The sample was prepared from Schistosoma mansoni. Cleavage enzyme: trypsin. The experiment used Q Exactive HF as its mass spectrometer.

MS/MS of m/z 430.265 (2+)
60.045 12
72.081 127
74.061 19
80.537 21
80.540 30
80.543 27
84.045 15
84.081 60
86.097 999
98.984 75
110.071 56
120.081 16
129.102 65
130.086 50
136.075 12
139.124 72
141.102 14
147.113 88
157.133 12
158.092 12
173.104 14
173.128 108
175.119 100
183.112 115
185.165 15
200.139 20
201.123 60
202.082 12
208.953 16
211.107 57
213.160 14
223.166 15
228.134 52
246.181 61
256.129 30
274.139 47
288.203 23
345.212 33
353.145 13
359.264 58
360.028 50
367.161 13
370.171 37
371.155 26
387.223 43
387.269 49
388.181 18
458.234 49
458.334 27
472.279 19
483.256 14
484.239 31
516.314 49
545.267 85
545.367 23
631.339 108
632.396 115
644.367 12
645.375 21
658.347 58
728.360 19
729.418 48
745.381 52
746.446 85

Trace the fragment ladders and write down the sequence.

A precursor at m/z 430.265 with charge 2+ means a neutral mass of 858.515 Da.

y ladder as read from the C-terminus, with water plus a proton (19.018) as the base:
y1 147.113: +128.095 = K
y2 246.181: +99.068 = V
y3 359.264: +113.083 = L/I
y4 458.334: +99.070 = V
y5 545.367: +87.033 = S
y6 632.396: +87.029 = S
y7 746.446: +114.050 = N
Intact peptide (MH+) less the final y ion: 113.08 = L/I

LNSSVLVK, calculated mass 858.517 Da, is the peptide that was matched. These steps cannot tell L from I.

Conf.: 99%
Peak assignments: 60.045 is imm(S); 72.081 is imm(V); 84.081 is imm(K-NH3); 86.097 is imm(L/I); 129.102 is y(1)-H2O; 130.086 is y(1)-NH3; 147.113 is y(1); 185.165 is internal VL-CO; 200.139 is a(2); 202.082 is internal NS; 211.107 is b(2)-NH3; 213.160 is internal VL; 228.134 is b(2); 246.181 is y(2); 256.129 is internal SSV-H2O; 274.139 is internal SSV; 359.264 is y(3); 387.223 is internal SSVL; 388.181 is internal NSSV; 458.334 is y(4); 483.256 is b(5)-H2O; 484.239 is b(5)-NH3; 545.367 is y(5); 632.396 is y(6); 729.418 is y(7)-NH3; 746.446 is y(7)